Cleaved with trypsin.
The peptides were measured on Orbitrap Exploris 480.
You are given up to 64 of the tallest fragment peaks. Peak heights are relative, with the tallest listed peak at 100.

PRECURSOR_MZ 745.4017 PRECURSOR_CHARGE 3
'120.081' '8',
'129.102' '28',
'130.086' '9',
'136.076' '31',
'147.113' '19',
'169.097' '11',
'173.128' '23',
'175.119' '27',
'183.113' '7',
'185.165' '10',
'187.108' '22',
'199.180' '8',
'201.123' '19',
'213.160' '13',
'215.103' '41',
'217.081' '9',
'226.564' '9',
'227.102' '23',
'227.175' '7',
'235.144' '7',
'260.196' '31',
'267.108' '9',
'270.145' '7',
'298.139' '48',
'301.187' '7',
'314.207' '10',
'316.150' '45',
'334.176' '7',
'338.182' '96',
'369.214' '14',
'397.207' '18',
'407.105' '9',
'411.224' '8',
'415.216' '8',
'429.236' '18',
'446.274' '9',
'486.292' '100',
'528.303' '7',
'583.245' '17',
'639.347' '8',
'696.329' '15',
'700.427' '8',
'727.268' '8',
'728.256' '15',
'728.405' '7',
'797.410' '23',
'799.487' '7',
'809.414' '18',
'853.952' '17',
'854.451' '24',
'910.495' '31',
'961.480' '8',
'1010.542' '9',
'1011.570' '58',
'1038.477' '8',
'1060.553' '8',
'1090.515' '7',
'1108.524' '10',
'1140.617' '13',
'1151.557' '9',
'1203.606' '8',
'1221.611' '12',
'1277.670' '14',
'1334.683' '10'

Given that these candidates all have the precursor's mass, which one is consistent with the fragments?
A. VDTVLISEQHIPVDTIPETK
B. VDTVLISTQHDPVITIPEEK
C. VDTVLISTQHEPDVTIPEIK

(C)
Matched b and y ions: 10 for A, 13 for B and 17 for C.

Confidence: secure
Peaks accounted for: 486.292 [y4], 1011.570 [y9], 298.139 [b3-H2O], 316.150 [b3], 215.103 [b2], 260.196 [y2], 910.495 [y16^2], 129.102 [y1-H2O], 854.451 [y15^2 isotope], 797.410 [y14^2], 227.102 [EP internal], 173.128 [TV-CO internal], 187.108 [a2], 147.113 [y1], 201.123 [TV internal], 397.207 [b4-H2O], 809.414 [b15-H2O^2], 429.236 [DTVL internal], 853.952 [y15^2], 1277.670 [y11], 1140.617 [y10], 213.160 [VL internal], 314.207 [TVL internal], 185.165 [VL-CO internal], 1010.542 [y18^2], 267.108 [HE internal], 217.081 [DT internal], 130.086 [y1-NH3], 639.347 [y11^2], 415.216 [b4], 199.180 [LI-CO internal], 700.427 [y6], 799.487 [y7], 183.113 [TV-H2O internal], 227.175 [LI internal], 528.303 [b5]